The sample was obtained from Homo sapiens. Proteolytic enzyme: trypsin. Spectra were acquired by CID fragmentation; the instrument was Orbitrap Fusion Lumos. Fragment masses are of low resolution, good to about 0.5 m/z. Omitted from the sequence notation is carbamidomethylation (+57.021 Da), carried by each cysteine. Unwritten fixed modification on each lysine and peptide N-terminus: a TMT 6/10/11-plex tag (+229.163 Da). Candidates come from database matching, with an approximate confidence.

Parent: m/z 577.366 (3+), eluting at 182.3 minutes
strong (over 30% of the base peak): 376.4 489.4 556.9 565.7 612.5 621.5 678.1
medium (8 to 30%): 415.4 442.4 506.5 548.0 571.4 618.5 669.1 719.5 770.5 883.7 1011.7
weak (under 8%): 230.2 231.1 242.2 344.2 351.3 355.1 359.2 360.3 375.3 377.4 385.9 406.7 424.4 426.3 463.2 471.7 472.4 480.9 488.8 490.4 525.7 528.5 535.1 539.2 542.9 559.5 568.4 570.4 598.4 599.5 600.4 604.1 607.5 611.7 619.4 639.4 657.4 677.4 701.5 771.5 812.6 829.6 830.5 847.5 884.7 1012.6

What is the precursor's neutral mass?
Applying (m/z − 1.00728) × 3 yields 1729.076 Da.

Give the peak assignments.
y1 at 376.4 | y2 at 489.4 | y3 at 618.5 | y4 at 719.5 | y4(2+) at 360.3 | y5 at 847.5 | y5(2+) at 424.4 | b3 at 570.4 | b4 at 657.4 | b5 at 770.5 | b5(2+) at 385.9 | b6 at 883.7 | b6(2+) at 442.4 | b7 at 1011.7 | b7(2+) at 506.5 | b8(2+) at 556.9 | b9(2+) at 621.5 | b10(2+) at 678.1 | y5-H2O at 829.6 | y5-H2O(2+) at 415.4 | b8-H2O(2+) at 548.0 | b9-H2O(2+) at 612.5 | b10-H2O(2+) at 669.1 | parent-H2O(3+) at 571.4 | y1 M+1 at 377.4 | y2 M+1 at 490.4 | y3 M+1 at 619.4 | b5 M+1 at 771.5 | y5-H2O M+1 at 830.5 | b6 M+1 at 884.7 | b7 M+1 at 1012.6

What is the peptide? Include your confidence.
VQLSLLQTELK, 99%

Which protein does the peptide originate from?
Pericentrin (PCNT, O95613), residues 679 to 689.

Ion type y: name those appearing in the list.
y1, y2, y3, y4 and y5.

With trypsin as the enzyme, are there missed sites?
No missed cleavages.

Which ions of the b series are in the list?
b3, b4, b5, b6, b7, b8, b9 and b10.